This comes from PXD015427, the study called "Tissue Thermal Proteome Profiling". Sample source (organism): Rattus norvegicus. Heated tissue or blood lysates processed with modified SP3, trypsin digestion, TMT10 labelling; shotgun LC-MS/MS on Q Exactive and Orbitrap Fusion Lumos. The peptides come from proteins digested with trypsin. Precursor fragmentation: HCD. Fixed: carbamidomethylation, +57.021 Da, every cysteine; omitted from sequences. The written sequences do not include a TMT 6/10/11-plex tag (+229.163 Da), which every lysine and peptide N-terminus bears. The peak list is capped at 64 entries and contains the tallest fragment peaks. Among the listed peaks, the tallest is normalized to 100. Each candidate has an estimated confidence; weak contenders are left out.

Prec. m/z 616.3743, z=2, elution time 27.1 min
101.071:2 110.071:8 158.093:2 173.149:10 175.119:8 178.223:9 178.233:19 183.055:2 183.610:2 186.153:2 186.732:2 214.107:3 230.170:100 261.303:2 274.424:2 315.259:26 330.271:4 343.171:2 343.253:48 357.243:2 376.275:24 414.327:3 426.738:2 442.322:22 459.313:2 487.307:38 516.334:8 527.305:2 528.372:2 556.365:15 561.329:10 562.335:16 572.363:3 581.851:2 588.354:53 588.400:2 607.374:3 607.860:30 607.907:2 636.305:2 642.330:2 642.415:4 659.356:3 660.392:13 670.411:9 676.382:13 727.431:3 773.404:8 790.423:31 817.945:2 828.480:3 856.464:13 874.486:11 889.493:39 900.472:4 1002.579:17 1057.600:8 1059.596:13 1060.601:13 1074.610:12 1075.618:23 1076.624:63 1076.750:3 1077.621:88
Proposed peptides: {"LVNNGEK": 0.99}
Modifications: only the fixed ones
Intensity explained: 51%
Bonds covered: 6 of 6
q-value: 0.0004
Precursor neutral mass: 1230.734 Da
Order not shown by the fragments: none
Peak identities: y1 376.275, y3 562.335, y4 676.382, y5 790.423, y6 889.493, b1 343.253, b2 442.322, b3 556.365, b4 670.411, b5 727.431, b6 856.464, y2-H2O 487.307, y4-NH3 659.356, y5-NH3 773.404, a1 315.259, a2 414.327, a3 528.372, a4 642.415, a6 828.480, p-H2O++ 607.374, p-NH3++ 607.860, tag ion 230.170